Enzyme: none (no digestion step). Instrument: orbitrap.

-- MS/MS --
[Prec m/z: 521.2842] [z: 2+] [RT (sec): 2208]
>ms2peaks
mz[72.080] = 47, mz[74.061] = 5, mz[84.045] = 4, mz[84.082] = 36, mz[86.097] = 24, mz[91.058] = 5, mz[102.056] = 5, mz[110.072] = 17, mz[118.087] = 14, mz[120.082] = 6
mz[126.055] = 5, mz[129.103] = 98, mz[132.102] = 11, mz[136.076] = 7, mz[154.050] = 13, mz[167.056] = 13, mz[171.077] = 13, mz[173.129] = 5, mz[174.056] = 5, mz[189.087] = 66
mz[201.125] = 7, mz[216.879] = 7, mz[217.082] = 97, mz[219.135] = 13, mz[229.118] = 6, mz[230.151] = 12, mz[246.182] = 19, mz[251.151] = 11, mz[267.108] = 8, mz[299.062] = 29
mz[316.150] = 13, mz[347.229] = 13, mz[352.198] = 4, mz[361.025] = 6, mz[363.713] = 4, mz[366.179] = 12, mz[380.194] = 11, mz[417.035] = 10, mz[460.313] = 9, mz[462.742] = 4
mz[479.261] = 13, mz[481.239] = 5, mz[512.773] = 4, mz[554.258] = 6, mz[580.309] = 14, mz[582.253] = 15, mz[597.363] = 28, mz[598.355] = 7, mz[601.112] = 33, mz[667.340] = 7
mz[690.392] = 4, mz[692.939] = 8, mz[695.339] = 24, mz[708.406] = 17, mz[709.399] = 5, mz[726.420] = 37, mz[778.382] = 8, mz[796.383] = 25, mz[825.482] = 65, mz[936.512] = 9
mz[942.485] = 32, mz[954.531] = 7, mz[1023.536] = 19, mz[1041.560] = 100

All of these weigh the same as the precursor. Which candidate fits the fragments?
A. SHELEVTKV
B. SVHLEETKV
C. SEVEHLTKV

The peptide is SEVEHLTKV (C). Number of matched b and y ions: 7 for A, 7 for B and 15 for C.

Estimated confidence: 99%
Labelled peaks:
m/z 118.087: y_1
m/z 246.182: y_2
m/z 347.229: y_3
m/z 460.313: y_4
m/z 597.363: y_5
m/z 726.420: y_6
m/z 363.713: y_6^2+
m/z 825.482: y_7
m/z 954.531: y_8
m/z 217.082: b_2
m/z 316.150: b_3
m/z 582.253: b_5
m/z 695.339: b_6
m/z 796.383: b_7
m/z 462.742: b_8^2+
m/z 708.406: y_6-H2O
m/z 709.399: y_6-NH3
m/z 936.512: y_8-H2O
m/z 778.382: b_7-H2O
m/z 189.087: a_2
m/z 554.258: a_5
m/z 667.340: a_6
m/z 512.773: precursor-NH3^2+
m/z 1041.560: precursor
m/z 201.125: internal EV-CO
m/z 229.118: internal EV
m/z 230.151: internal TK
m/z 251.151: internal HL
m/z 267.108: internal EH
m/z 352.198: internal HLT
m/z 366.179: internal VEH
m/z 380.194: internal EHL
m/z 479.261: internal VEHL
m/z 481.239: internal EHLT
m/z 72.080: immonium V
m/z 74.061: immonium T
m/z 84.045: immonium E-H2O
m/z 84.082: immonium K-NH3
m/z 86.097: immonium L/I
m/z 102.056: immonium E
m/z 110.072: immonium H